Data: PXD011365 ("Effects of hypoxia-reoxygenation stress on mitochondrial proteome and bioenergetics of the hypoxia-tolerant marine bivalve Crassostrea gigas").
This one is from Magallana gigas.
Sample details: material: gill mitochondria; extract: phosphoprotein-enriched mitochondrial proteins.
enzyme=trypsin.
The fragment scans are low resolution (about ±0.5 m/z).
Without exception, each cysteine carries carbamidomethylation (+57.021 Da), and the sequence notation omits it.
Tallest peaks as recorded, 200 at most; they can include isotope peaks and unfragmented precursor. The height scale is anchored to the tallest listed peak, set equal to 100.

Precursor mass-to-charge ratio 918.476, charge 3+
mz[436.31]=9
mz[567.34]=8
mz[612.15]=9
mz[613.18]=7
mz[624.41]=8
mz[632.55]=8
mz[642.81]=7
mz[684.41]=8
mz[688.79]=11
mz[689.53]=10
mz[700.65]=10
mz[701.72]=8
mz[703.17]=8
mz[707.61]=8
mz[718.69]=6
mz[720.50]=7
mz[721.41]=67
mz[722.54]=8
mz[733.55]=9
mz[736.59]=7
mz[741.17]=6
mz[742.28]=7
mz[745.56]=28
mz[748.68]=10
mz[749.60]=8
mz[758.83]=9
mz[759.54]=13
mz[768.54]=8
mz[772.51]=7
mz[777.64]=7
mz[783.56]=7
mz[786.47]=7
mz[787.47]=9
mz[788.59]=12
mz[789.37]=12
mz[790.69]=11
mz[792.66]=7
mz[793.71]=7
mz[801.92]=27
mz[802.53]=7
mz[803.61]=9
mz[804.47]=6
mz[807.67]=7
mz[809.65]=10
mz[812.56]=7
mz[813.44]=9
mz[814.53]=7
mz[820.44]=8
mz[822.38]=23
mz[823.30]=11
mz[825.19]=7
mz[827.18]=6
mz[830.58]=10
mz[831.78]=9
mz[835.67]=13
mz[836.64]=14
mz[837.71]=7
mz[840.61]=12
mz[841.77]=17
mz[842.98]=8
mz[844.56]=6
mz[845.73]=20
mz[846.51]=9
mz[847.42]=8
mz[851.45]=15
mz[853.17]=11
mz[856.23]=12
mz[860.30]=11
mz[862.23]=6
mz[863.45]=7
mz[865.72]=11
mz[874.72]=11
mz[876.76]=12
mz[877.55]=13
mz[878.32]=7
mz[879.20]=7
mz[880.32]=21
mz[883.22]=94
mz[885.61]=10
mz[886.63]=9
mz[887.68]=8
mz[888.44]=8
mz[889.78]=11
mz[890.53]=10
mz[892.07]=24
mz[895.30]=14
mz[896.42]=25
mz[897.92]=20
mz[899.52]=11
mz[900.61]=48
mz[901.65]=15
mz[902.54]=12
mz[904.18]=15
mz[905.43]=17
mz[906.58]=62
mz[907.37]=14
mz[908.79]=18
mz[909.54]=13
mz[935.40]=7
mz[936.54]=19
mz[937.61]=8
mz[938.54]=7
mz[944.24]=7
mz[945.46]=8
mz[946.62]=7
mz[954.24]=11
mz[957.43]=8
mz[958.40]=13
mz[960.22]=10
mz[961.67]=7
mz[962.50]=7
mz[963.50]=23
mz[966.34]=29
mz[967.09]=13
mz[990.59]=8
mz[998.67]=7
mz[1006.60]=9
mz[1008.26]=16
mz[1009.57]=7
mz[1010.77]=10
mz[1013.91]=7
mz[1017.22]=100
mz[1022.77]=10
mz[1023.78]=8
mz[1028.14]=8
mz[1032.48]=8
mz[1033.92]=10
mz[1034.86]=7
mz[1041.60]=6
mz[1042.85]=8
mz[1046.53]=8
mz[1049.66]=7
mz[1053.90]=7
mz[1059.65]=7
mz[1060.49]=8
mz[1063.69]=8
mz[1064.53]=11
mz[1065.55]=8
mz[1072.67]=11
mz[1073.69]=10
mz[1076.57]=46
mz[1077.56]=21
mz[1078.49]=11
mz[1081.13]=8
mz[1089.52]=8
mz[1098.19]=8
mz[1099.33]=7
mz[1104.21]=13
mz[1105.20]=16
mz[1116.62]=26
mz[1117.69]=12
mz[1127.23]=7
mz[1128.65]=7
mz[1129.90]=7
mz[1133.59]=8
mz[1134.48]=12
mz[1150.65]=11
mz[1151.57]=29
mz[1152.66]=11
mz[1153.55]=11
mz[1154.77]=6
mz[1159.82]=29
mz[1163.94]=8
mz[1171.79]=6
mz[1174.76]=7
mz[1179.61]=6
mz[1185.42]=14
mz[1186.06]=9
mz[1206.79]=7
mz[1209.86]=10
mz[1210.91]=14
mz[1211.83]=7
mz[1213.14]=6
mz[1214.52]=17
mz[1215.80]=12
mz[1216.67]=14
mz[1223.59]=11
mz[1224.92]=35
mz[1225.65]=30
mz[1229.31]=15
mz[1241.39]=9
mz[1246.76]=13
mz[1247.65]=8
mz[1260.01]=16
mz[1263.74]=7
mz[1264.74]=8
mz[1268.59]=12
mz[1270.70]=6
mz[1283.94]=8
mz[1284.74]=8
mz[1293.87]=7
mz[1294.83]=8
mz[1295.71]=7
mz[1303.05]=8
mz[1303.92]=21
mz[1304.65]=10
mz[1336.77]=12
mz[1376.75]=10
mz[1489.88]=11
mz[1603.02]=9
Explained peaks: 436.31: y4, 567.34: y5, 721.41: y7, 822.38: y8, 936.54: y9, 1064.53: y10, 1151.57: y11, 1264.74: y12, 896.42: y17^2, 720.50: b6, 1063.69: b9, 1263.74: b11, 1376.75: b12, 1489.88: b13, 745.56: b13^2, 1603.02: b14, 801.92: b14^2, 909.54: b16^2, 1017.22: b18^2, 1159.82: b21^2, 1224.92: b22^2, 1133.59: y11-18, 900.61: b16-18^2, 722.54: y7 13C, 823.30: y8 13C, 937.61: y9 13C, 1065.55: y10 13C, 1152.66: y11 13C
Putative IDs:
1. VIYTKDEITEALLLSQNTPGMMSAK | secure
Mods: none; Molecular formula: C120H201N29O40S2; Theoretical neutral mass: 2752.4027 Da; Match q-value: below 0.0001; Neutral mass: 2752.406 Da